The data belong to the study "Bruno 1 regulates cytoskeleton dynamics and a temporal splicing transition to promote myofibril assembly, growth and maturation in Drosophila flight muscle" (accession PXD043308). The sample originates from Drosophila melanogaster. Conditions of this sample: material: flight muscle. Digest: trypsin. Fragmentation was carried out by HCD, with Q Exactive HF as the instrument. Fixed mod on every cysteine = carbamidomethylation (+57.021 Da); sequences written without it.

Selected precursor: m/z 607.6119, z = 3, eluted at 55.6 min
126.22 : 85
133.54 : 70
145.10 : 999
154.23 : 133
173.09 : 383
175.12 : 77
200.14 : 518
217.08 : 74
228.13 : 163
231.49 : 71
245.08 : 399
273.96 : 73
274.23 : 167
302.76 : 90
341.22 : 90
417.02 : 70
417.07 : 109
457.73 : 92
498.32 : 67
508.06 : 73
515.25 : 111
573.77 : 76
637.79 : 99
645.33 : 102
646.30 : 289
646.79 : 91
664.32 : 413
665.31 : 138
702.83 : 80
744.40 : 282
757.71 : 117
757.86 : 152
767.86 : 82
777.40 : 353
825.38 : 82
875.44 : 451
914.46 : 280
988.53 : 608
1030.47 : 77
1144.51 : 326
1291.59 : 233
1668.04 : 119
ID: TADEIFDDHLNNFNR
Certainty: firm
PTMs: none
Chemical formula: C78H113N23O28
Calculated monoisotopic mass: 1819.8125 Da
Precursor error: +0.7 ppm
Matched intensity: 50%
Bond coverage: 9 of 14
Observed mass: 1819.814 Da
Order not fixed by the main ion series: T1-A2, D3-E4, N11-N14
Fragment assignments:
y1	175.12
y5	664.32
y6	777.40
y7	914.46
y7^2	457.73
y8^2	515.25
y9	1144.51
y10	1291.59
y10^2	646.30
y11^2	702.83
b2	173.09
y10-NH3^2	637.79
a2	145.10
int(DE-CO)	217.08
int(DE)	245.08
Further peaks fit a co-eluting peptide: NILMVANEVGR [z=2] - b2 228.13, b3 341.22, y6 645.33, y7 744.40, y8 875.44, y9 988.53